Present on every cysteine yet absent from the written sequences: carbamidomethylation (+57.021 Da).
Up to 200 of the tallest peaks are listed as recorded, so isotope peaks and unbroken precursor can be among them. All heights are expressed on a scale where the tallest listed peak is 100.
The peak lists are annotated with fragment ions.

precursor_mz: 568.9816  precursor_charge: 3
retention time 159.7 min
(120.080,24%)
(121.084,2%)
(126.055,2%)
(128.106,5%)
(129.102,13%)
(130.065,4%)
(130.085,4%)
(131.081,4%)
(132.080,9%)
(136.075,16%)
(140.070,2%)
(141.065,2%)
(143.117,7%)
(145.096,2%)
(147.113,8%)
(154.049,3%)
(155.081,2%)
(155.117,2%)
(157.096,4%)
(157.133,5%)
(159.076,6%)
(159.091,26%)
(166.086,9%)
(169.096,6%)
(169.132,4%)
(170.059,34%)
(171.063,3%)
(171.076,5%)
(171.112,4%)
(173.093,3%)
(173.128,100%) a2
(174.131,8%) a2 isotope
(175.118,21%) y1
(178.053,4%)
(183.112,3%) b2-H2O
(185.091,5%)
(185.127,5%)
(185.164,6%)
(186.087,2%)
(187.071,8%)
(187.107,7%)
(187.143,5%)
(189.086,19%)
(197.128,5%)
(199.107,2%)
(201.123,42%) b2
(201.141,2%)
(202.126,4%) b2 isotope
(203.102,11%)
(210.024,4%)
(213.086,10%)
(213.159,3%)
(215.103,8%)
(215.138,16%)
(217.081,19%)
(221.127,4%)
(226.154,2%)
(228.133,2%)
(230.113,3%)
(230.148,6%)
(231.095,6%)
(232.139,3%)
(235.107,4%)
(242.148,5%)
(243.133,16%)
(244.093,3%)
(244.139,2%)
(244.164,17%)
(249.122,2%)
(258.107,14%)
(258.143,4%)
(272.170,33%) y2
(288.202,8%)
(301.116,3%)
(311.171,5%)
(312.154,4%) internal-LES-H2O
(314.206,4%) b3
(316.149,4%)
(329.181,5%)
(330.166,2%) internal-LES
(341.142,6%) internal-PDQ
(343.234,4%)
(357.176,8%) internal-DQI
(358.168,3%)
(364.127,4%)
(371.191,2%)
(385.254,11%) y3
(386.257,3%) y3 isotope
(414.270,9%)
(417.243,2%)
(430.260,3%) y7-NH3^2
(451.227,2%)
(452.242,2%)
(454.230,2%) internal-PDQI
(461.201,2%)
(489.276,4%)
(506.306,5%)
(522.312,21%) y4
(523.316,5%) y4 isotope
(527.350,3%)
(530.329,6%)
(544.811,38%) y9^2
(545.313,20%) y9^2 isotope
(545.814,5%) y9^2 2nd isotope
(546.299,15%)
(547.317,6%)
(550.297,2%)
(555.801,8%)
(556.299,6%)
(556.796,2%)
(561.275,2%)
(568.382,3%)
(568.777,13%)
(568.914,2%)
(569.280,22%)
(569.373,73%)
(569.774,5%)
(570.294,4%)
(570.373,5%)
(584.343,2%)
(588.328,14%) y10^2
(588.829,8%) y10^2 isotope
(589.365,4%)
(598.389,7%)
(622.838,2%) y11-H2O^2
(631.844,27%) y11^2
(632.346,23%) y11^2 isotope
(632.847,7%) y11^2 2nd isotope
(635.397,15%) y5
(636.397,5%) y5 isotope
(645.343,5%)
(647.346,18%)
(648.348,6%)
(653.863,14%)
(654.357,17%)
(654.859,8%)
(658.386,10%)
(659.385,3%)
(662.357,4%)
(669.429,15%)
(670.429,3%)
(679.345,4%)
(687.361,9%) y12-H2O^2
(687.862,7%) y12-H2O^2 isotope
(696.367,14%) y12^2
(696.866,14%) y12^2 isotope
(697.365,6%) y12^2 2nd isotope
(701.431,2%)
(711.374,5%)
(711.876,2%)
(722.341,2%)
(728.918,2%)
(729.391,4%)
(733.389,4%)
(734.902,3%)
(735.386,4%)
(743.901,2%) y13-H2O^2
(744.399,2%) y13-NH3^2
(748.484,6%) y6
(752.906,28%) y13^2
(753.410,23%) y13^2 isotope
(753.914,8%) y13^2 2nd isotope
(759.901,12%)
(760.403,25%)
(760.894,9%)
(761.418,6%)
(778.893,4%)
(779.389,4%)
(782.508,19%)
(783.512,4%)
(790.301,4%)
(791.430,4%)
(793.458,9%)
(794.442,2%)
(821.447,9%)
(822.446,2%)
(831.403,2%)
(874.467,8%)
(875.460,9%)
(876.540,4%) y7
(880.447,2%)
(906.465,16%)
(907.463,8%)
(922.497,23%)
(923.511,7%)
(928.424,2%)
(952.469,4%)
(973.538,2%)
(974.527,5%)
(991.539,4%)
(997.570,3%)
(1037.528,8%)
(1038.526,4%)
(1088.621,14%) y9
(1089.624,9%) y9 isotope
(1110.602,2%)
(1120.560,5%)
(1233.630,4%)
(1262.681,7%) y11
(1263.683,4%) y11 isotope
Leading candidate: TVLESSPDQIIHIPR (confidence 99%)
PTMs: none
Formula: C75H125N21O24
Error: +1.4 ppm
Share of listed intensity explained: 36%
Backbone bonds with an ion: 12 of 14
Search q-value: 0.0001
Measured neutral mass: 1703.923 Da
Residues whose order the peaks leave open: T1-V2, P7-D8
Likely also present: WPDPVHVNITGGGVTR/3 at m/z 568.97, with 489.276 y5, 546.299 y6, 647.346 y7, 874.467 y9, 973.538 y10, 1110.602 y11

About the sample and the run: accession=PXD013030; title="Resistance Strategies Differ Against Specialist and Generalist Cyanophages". The digest was prepared with trypsin. Fragment spectra were generated by HCD and measured on Q Exactive.